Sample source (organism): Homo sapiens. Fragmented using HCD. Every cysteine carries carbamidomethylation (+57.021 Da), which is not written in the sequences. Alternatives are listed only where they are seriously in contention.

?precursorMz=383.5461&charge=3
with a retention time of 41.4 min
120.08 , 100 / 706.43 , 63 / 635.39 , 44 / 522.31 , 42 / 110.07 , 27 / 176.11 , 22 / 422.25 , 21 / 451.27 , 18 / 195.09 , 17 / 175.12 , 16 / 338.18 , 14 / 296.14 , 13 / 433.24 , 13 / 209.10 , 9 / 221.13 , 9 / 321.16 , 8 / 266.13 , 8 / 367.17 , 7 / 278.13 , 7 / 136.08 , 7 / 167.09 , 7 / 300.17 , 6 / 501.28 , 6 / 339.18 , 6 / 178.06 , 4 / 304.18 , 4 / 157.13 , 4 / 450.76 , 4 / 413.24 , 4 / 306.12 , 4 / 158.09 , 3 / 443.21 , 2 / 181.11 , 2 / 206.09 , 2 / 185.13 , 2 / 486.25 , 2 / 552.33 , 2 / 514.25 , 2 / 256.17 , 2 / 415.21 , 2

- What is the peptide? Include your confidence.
  FTGHALALYR (high, 99%)

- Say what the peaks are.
  imm. H 110.07 | imm. F 120.08 | imm. Y 136.08 | internal AL-CO 157.13 | y1-NH3 158.09 | internal GH-CO 167.09 | y1 175.12 | internal HA-CO 181.11 | internal AL 185.13 | internal GH 195.09 | internal HA 209.10 | a2 221.13 | internal ALA 256.17 | internal GHA 266.13 | internal TGH-H2O 278.13 | internal TGH 296.14 | y2-NH3 321.16 | y2 338.18 | internal TGHA 367.17 | a4 415.21 | y7²⁺ 422.25 | b4 443.21 | y8²⁺ 450.76 | y3 451.27 | a5 486.25 | y9²⁺ 501.28 | b5 514.25 | y4 522.31 | y5 635.39 | y6 706.43

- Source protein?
  Rab GDP dissociation inhibitor alpha (GDI1, P31150), residues 184 to 193 (other genes whose proteins hold it: 1).

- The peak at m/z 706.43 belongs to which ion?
  m/z 706.43 represents y6, namely the last 6 residues (ALALYR), charge 1+.